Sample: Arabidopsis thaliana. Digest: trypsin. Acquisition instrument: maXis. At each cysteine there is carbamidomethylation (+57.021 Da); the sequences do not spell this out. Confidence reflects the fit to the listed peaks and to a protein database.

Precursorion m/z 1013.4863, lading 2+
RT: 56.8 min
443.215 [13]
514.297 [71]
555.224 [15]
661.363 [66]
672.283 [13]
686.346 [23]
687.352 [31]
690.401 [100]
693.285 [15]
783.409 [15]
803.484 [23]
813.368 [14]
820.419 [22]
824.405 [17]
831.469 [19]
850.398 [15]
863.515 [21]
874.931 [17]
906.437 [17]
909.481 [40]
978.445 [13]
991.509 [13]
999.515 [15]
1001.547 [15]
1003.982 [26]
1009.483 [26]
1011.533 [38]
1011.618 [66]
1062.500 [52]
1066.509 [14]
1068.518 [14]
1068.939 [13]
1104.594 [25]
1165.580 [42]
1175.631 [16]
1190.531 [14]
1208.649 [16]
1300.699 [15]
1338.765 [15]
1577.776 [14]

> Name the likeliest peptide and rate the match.
YNTAGGEGTALCGIFPEIR (confident)

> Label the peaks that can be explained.
514.297 y4; 661.363 y5; 831.469 y7; 991.509 y8; 1104.594 y9; 1175.631 y10; 824.405 y16 2+; 874.931 y17 2+; 693.285 b7

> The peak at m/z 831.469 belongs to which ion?
The peak at m/z 831.469 belongs to y7, i.e. the last 7 residues (GIFPEIR), charge 1+.

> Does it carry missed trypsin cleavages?
None were missed.

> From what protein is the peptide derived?
Nuclear pore complex protein NUP155 (NUP155, F4HXV6), residues 74 to 92; it is shared, with other genes numbering 1.